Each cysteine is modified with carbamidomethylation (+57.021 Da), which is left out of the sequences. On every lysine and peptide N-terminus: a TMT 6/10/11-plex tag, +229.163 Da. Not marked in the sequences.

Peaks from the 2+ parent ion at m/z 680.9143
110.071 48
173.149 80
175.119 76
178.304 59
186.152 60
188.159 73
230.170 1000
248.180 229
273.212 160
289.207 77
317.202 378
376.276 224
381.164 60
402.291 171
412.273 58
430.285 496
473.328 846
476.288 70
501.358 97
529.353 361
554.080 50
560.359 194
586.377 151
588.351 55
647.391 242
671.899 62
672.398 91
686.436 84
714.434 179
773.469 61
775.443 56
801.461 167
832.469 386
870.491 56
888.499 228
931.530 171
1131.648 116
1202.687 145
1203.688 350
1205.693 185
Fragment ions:
whole tag: 230.17
y2: 473.33
b2: 430.29
y6: 832.47
b1: 317.20
b3: 529.35
y4: 647.39
b7: 888.50
y1: 376.28
y3: 560.36
b5: 714.43
y7: 931.53
a2: 402.29
b6: 801.46
b4: 586.38
a3: 501.36
p-NH3^2+: 672.40
a5: 686.44
a1: 289.21
a6: 773.47
b2-H2O: 412.27
b7-H2O: 870.49
y5: 775.44
Candidate peptides:
1. SLVGQSSPK [very high]
Chemical formula: C54[13C]8H107N13[15N]2O18; Precursor error: +0.9 ppm; Explained intensity: 75%; Bonds covered: 8 of 8; Protein: Nucleolar protein 58 (Nop58, Q6DFW4); Species: Mus musculus; Peptide ends: one end was not made by the enzyme

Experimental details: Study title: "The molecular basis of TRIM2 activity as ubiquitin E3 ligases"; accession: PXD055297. Species listed for the study: Homo sapiens and Mus musculus. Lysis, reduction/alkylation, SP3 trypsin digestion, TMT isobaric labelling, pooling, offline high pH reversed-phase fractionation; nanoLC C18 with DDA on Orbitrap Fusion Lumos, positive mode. Experimental condition: method: TMT isobaric labelling, high pH reversed-phase fractionation, nanoLC-MS/MS DDA; fraction: fraction 3. Proteolysis: trypsin. Note that fragmentation was by HCD.